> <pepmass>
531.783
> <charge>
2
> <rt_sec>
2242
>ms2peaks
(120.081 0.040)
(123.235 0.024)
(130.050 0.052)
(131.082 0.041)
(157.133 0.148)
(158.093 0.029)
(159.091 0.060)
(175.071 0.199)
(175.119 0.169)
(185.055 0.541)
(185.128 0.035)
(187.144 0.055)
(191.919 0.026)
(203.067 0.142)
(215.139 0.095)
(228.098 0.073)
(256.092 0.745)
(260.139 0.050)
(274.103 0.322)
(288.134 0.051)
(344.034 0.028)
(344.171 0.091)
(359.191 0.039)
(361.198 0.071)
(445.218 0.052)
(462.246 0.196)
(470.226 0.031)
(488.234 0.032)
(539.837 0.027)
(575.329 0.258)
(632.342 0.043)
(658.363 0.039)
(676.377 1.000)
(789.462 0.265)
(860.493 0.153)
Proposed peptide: DSAITLTWR
Conf.: 0.99
Runners-up: none in contention
Formula: C47H75N13O15 | Matched intensity: 92% | Backbone bonds with an ion: 7 of 8 | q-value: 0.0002 | Source protein: Fibronectin (LOC106593628, A0ABM3D587) | Position in protein: 1932-1940 | Species: Salmo salar | Neutral mass: 1061.551 Da
Fragment assignments:
157.133  internal AI-28
158.093  y1-17
159.091  immonium W
175.071  a2
175.119  y1
185.055  b2-18
185.128  internal AI
187.144  internal IT-28
203.067  b2
215.139  internal IT
256.092  b3-18
260.139  internal TW-28
274.103  b3
288.134  internal TW
344.171  y2-17
361.198  y2
445.218  y3-17
462.246  y3
470.226  b5-18
488.234  b5
575.329  y4
658.363  y5-18
676.377  y5
789.462  y6
860.493  y7

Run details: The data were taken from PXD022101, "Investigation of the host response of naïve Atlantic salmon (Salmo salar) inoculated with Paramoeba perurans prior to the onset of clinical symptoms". The origin of the sample is Salmo salar. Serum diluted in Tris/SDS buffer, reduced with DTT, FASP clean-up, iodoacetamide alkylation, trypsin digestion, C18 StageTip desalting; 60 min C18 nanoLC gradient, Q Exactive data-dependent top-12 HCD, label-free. Sample details: material: blood serum. Protease used: trypsin. MS2 spectra: HCD, acquired on Q Exactive.